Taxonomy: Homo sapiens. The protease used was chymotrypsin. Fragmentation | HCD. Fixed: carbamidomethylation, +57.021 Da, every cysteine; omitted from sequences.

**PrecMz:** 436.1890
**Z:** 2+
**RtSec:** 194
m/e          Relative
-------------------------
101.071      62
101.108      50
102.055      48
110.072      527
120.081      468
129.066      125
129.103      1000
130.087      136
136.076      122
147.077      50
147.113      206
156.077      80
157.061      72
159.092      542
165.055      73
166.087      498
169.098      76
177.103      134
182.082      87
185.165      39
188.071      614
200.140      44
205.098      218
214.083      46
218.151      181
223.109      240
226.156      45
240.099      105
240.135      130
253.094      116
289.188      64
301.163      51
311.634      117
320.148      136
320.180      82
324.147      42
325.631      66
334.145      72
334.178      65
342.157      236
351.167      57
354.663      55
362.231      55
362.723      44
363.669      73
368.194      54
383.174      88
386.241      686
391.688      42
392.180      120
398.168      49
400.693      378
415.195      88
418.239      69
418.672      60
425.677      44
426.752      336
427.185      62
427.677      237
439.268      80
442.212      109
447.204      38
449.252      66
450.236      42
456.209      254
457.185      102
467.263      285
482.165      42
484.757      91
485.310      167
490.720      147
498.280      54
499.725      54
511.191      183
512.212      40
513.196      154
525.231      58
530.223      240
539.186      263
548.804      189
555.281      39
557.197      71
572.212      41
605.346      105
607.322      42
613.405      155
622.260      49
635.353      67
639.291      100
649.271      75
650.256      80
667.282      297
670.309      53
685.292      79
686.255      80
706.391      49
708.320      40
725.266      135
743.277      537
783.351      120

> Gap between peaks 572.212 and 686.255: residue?
Taking the difference yields 114.043, in agreement with asparagine (N), residue mass 114.043.

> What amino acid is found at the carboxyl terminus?
It is tryptophan (W).

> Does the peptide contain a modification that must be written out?
No, there is none to report.

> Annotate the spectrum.
y1 +W 205.098 | y2 +H 342.157 | y3 +D 457.185 | y4 +D 572.212 | y5 +N 686.255 | y6 +G 743.277 | b4 415.195 | b5 +D 530.223 | b6 +H 667.282 | b6²⁺ 334.145 | y2-H2O 324.147 | y6-H2O 725.266 | b2-NH3 169.098 | b4-NH3 398.168 | b5-H2O 512.212 | b5-NH3 513.196 | b6-H2O 649.271 | b6-NH3 650.256 | b6-NH3²⁺ 325.631 | a1 101.108 | a6 639.291 | precursor-H2O²⁺ 427.185 | precursor-NH3²⁺ 427.677 | internal NDDH 482.165 | imm(H) 110.072 | imm(W) 159.092

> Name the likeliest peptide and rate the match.
KGNDDHW (0.99)